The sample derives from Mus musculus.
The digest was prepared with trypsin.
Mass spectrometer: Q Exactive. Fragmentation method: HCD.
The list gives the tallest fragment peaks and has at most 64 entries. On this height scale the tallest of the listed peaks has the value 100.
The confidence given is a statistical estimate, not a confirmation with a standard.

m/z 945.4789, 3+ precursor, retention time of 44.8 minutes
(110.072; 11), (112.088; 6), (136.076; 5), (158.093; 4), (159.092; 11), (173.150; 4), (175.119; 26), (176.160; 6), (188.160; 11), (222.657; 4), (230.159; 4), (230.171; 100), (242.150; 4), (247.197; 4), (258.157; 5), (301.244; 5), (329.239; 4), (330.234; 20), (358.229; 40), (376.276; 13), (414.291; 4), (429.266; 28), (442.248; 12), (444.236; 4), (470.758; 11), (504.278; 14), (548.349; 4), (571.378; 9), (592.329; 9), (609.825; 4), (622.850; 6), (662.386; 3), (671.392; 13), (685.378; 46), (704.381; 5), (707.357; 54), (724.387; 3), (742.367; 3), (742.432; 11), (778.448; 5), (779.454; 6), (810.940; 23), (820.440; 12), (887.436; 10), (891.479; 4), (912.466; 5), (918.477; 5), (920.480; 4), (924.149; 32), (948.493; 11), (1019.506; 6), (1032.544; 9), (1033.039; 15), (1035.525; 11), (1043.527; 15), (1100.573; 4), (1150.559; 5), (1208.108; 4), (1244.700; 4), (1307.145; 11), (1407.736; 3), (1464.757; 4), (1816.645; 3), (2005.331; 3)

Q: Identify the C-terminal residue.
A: R, arginine.

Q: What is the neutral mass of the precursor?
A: It comes to 2833.415 Da, via (m/z − 1.00728) × 3.

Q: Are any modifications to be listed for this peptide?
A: Yes, report a TMT 6/10/11-plex tag on the N-terminus, a TMT 6/10/11-plex tag on K12 and oxidation on M18.

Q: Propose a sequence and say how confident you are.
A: [+229.1629]-QAYDLQSDNVYK[+229.1629]SDLQWM[+15.9949]R [secure, 98%]

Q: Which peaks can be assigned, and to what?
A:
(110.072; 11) unassigned, (112.088; 6) imm. R-NH3, (136.076; 5) imm. Y, (158.093; 4) y1-NH3, (159.092; 11) imm. W, (173.150; 4) unassigned, (175.119; 26) y1, (176.160; 6) unassigned, (188.160; 11) unassigned, (222.657; 4) unassigned, (230.159; 4) unassigned, (230.171; 100) whole tag, (242.150; 4) unassigned, (247.197; 4) unassigned, (258.157; 5) y2-CH4SO, (301.244; 5) unassigned, (329.239; 4) unassigned, (330.234; 20) a1, (358.229; 40) b1, (376.276; 13) unassigned, (414.291; 4) unassigned, (429.266; 28) b2, (442.248; 12) unassigned, (444.236; 4) y3-CH4SO, (470.758; 11) unassigned, (504.278; 14) unassigned, (548.349; 4) unassigned, (571.378; 9) unassigned, (592.329; 9) b3, (609.825; 4) unassigned, (622.850; 6) unassigned, (662.386; 3) unassigned, (671.392; 13) unassigned, (685.378; 46) y5-CH4SO, (704.381; 5) unassigned, (707.357; 54) b4, (724.387; 3) unassigned, (742.367; 3) unassigned, (742.432; 11) unassigned, (778.448; 5) unassigned, (779.454; 6) unassigned, (810.940; 23) unassigned, (820.440; 12) b5, (887.436; 10) y7-CH4SO, (891.479; 4) unassigned, (912.466; 5) unassigned, (918.477; 5) unassigned, (920.480; 4) unassigned, (924.149; 32) p-CH4SO^3, (948.493; 11) b6, (1019.506; 6) unassigned, (1032.544; 9) unassigned, (1033.039; 15) unassigned, (1035.525; 11) b7, (1043.527; 15) b14^2, (1100.573; 4) unassigned, (1150.559; 5) b8, (1208.108; 4) unassigned, (1244.700; 4) y8-CH4SO, (1307.145; 11) unassigned, (1407.736; 3) unassigned, (1464.757; 4) unassigned, (1816.645; 3) unassigned, (2005.331; 3) unassigned

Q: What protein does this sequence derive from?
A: Nebulin (Neb, A0A571BF58), residues 3126 to 3144.

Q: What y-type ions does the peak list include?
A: y1.

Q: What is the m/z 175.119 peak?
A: Ion: y1. m/z: 175.119. Corresponds to the last residue (R), charge 1+.